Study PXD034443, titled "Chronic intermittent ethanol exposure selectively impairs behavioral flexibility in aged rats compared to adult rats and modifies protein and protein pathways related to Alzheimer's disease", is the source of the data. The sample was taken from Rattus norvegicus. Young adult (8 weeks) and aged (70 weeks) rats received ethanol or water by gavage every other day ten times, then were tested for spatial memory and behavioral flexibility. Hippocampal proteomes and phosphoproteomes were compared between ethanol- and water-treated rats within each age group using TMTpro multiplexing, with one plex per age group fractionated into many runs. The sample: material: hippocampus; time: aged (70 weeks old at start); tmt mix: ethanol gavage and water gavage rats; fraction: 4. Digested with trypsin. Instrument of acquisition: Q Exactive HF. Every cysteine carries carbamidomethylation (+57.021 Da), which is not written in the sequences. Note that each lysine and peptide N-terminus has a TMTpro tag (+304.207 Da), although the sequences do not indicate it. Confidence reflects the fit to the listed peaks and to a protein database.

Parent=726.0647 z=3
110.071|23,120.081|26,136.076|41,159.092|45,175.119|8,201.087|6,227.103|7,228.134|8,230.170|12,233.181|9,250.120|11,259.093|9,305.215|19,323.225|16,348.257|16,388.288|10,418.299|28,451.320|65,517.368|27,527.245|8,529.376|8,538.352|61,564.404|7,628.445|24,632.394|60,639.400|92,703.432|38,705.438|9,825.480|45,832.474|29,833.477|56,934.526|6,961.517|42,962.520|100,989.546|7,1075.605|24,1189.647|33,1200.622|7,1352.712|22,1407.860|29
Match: LVDAEELNYWTSK
Assignment confidence: 99%
Elemental formula: C87[13C]14H156N18[15N]4O30; Monoisotopic mass: 2175.1709 Da; Precursor mass error: +0.6 ppm; Matched intensity: 56%; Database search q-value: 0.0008; Protein's organism: Rattus norvegicus; Neutral mass: 2175.172 Da
Explained peaks:
110.071|23 [n/a],120.081|26 [n/a],136.076|41 [Imm-Y],159.092|45 [Imm-W],175.119|8 [n/a],201.087|6 [int. AE],227.103|7 [n/a],228.134|8 [int. LN],230.170|12 [n/a],233.181|9 [n/a],250.120|11 [n/a],259.093|9 [int. EE],305.215|19 [whole tag],323.225|16 [n/a],348.257|16 [n/a],388.288|10 [n/a],418.299|28 [b1],451.320|65 [y1],517.368|27 [b2],527.245|8 [n/a],529.376|8 [n/a],538.352|61 [y2],564.404|7 [n/a],628.445|24 [n/a],632.394|60 [b3],639.400|92 [y3],703.432|38 [b4],705.438|9 [n/a],825.480|45 [y4],832.474|29 [b5],833.477|56 [n/a],934.526|6 [n/a],961.517|42 [b6],962.520|100 [n/a],989.546|7 [n/a],1075.605|24 [n/a],1189.647|33 [n/a],1200.622|7 [n/a],1352.712|22 [n/a],1407.860|29 [n/a]